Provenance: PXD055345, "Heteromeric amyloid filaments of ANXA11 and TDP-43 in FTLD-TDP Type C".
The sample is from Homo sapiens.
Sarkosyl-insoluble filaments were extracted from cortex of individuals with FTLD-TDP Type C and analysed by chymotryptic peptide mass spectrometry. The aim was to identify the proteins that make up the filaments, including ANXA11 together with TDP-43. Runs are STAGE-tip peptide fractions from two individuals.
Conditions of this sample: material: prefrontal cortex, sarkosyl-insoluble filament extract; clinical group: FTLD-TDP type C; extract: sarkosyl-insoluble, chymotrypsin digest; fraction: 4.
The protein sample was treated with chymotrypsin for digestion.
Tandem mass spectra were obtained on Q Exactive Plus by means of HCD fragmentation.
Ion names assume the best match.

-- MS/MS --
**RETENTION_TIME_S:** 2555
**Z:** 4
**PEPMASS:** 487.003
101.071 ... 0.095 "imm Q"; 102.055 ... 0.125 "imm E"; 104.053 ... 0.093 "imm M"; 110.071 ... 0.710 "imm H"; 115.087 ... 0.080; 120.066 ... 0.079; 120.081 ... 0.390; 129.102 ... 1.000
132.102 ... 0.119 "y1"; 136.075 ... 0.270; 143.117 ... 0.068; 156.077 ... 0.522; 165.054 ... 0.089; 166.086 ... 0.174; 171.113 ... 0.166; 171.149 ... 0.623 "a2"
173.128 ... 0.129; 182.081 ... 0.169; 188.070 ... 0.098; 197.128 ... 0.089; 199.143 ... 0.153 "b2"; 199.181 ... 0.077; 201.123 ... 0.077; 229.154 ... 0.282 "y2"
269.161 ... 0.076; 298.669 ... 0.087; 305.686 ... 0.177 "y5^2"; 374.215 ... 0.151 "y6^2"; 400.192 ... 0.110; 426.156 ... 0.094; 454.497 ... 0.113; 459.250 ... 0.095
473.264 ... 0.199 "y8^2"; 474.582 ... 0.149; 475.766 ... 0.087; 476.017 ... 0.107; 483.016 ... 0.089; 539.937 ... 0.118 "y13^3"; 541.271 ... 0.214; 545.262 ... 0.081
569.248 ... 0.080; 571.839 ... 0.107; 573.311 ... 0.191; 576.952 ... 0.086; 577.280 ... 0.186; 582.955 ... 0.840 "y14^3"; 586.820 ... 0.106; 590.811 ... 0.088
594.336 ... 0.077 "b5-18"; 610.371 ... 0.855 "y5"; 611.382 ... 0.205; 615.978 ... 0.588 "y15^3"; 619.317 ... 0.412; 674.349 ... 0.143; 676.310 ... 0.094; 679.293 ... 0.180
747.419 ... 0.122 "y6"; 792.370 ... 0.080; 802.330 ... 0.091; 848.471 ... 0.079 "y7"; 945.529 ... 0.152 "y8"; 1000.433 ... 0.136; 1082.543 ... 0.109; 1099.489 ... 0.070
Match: VVERQPC[+57.0215]MPTHPQRPL
Probability: 0.99
Chemical formula: C83H137N27O23S2 | Matched intensity: 44% | Observed mass: 1943.983 Da | Order not fixed by the main ion series: R4-M8, P12-R14